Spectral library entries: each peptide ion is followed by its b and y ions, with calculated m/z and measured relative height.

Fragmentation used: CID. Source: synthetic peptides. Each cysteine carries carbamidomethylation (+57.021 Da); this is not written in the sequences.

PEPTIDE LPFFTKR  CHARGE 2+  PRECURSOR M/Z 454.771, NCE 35
	(175.119, 40) "y1"
	(211.144, 40) "b2"
	(303.214, 10) "y2"
	(349.703, 190) "y5(2+)"
	(358.213, 20) "b3"
	(398.229, 1000) "y6(2+)"
	(404.262, 70) "y3"
	(551.330, 130) "y4"
	(698.398, 210) "y5"
	(734.424, 30) "b6"
	(795.451, 50) "y6"

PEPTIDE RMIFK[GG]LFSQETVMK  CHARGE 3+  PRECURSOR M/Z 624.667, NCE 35
	(201.120, 10) "b3(2+)"
	(274.654, 20) "b4(2+)"
	(278.153, 70) "y2"
	(288.149, 60) "b2"
	(368.189, 20) "y6(2+)"
	(377.222, 60) "y3"
	(395.723, 110) "b5(2+)"
	(401.233, 410) "b3"
	(411.705, 30) "y7(2+)"
	(452.265, 180) "b6(2+)"
	(478.269, 180) "y4"
	(485.239, 150) "y8(2+)"
	(525.799, 460) "b7(2+)"
	(541.781, 80) "y9(2+)"
	(548.301, 560) "b4"
	(569.315, 140) "b8(2+)"
	(607.312, 360) "y5"
	(633.345, 10) "b9(2+)"
	(662.850, 70) "y10(2+)"
	(697.866, 100) "b10(2+)"
	(735.371, 320) "y6"
	(736.384, 110) "y11(2+)"
	(748.390, 80) "b11(2+)"
	(790.439, 250) "b5"
	(792.926, 360) "y12(2+)"
	(797.924, 190) "b12(2+)"
	(822.403, 1000) "y7"
	(858.447, 30) "y13(2+)"
	(863.444, 130) "b13(2+)"
	(903.523, 200) "b6"
	(969.471, 550) "y8"
	(1050.592, 30) "b7"
	(1082.555, 140) "y9"

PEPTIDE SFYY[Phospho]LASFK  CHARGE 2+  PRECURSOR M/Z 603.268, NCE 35
	(235.108, 150) "b2"
	(294.181, 30) "y2"
	(381.213, 390) "y3"
	(398.171, 40) "b3"
	(452.250, 80) "y4"
	(486.217, 570) "y7(2+)"
	(559.752, 110) "y8(2+)"
	(565.334, 130) "y5"
	(641.201, 70) "b4"
	(754.285, 50) "b5"
	(808.364, 290) "y6"
	(825.322, 90) "b6"
	(912.354, 20) "b7"
	(971.427, 1000) "y7"
	(1059.422, 40) "b8"

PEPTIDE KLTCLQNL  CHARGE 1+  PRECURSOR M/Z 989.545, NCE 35
	(343.234, 30) "b3"
	(374.203, 40) "y3"
	(487.287, 60) "y4"
	(503.265, 260) "b4"
	(616.349, 490) "b5"
	(647.318, 100) "y5"
	(744.407, 710) "b6"
	(748.366, 180) "y6"
	(858.450, 1000) "b7"
	(861.450, 220) "y7"

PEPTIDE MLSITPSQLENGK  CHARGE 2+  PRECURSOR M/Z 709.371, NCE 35
	(245.132, 100) "b2"
	(318.177, 40) "y3"
	(332.164, 100) "b3"
	(436.727, 50) "y8(2+)"
	(445.248, 70) "b4"
	(447.220, 40) "y4"
	(487.251, 90) "y9(2+)"
	(543.793, 20) "y10(2+)"
	(546.296, 270) "b5"
	(560.304, 40) "y5"
	(587.309, 200) "y11(2+)"
	(643.348, 60) "b6"
	(688.362, 20) "y6"
	(730.380, 20) "b7"
	(775.394, 20) "y7"
	(858.439, 20) "b8"
	(872.447, 1000) "y8"
	(971.523, 30) "b9"
	(973.495, 620) "y9"
	(1086.579, 70) "y10"
	(1100.566, 70) "b10"
	(1173.611, 230) "y11"
	(1214.609, 20) "b11"
	(1271.630, 20) "b12"

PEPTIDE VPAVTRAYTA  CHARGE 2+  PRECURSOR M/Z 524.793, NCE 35
	(191.103, 70) "y2"
	(197.128, 50) "b2"
	(268.166, 90) "b3"
	(354.166, 20) "y3"
	(367.234, 50) "b4"
	(425.203, 20) "y4"
	(426.732, 20) "y8(2+)"
	(429.745, 90) "b8(2+)"
	(468.282, 70) "b5"
	(475.259, 1000) "y9(2+)"
	(480.269, 460) "b9(2+)"
	(581.304, 20) "y5"
	(624.383, 10) "b6"
	(682.352, 200) "y6"
	(695.420, 30) "b7"
	(781.420, 100) "y7"
	(852.457, 210) "y8"
	(858.483, 150) "b8"
	(949.510, 40) "y9"

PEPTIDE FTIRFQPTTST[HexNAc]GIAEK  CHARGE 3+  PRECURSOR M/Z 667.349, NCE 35
	(230.642, 10) "y4(2+)"
	(249.123, 60) "b2"
	(259.658, 10) "b4(2+)"
	(276.155, 40) "y2"
	(333.192, 20) "b5(2+)"
	(347.193, 40) "y3"
	(397.221, 200) "b6(2+)"
	(411.216, 10) "y6(2+)"
	(445.748, 40) "b7(2+)"
	(460.277, 20) "y4"
	(496.272, 390) "b8(2+)"
	(505.256, 30) "y8(2+)"
	(517.298, 130) "y5"
	(518.309, 110) "b4"
	(546.795, 260) "b9(2+)"
	(555.780, 80) "y9(2+)"
	(590.311, 110) "b10(2+)"
	(604.306, 1000) "y10(2+)"
	(741.870, 30) "y12(2+)"
	(742.375, 90) "b11(2+)"
	(770.886, 50) "b12(2+)"
	(793.436, 610) "b6"
	(819.920, 40) "y13(2+)"
	(821.425, 160) "y6"
	(827.428, 60) "b13(2+)"
	(862.946, 140) "b14(2+)"
	(876.462, 220) "y14(2+)"
	(890.488, 710) "b7"
	(908.457, 50) "y7"
	(926.986, 50) "y15(2+)"
	(927.468, 50) "b15(2+)"
	(991.536, 70) "b8"
	(1009.505, 10) "y8"
	(1092.584, 40) "b9"
	(1110.552, 30) "y9"
	(1207.605, 80) "y10"

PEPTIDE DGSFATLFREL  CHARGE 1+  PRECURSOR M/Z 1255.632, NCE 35
	(995.495, 50) "b9"
	(996.551, 10) "y8"
	(1083.583, 10) "y9"
	(1124.537, 90) "b10"
	(1140.605, 1000) "y10"